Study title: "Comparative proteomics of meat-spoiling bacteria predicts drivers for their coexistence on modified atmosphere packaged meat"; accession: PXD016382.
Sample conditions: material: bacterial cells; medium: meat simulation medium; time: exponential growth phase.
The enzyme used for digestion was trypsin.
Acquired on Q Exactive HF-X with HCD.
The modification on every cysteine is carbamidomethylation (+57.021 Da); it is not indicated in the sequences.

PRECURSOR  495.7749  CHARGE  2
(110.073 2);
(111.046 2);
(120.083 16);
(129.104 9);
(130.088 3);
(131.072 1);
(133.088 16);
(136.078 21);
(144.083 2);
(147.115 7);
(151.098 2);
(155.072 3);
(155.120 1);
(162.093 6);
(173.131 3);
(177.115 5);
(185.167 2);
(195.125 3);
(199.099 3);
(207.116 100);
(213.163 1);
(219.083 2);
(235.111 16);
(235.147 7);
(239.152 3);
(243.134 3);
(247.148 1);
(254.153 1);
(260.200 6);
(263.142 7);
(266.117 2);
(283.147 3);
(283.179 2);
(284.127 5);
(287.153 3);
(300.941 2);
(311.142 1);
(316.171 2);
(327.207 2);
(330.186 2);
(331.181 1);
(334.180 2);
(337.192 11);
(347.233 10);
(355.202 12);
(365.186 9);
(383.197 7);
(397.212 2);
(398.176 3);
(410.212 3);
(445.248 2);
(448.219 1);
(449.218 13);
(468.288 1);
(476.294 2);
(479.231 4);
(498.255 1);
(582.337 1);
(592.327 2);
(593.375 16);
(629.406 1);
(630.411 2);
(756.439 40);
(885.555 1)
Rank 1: SFYVFSLK
P(correct): 0.99
PTMs: none
Molecular formula: C50H71N9O12
Monoisotopic mass: 989.5222 Da
Error: +13.1 ppm
Bonds covered: 5 of 7
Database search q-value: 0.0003
Assignments:
207.116 → a2+
756.439 → y6+
136.078 → imm Y
120.083 → imm F
593.375 → y5+
235.111 → b2+
347.233 → y3+
129.104 → y1-H2O+
235.147 → internal YV-CO
147.115 → y1+
263.142 → internal YV
260.200 → y2+
479.231 → b4-H2O+
398.176 → b3+
130.088 → y1-NH3+
283.147 → internal FY-CO
410.212 → internal FYV
334.180 → internal VFS
316.171 → internal VFS-H2O
476.294 → y4-H2O+
247.148 → internal VF
311.142 → internal FY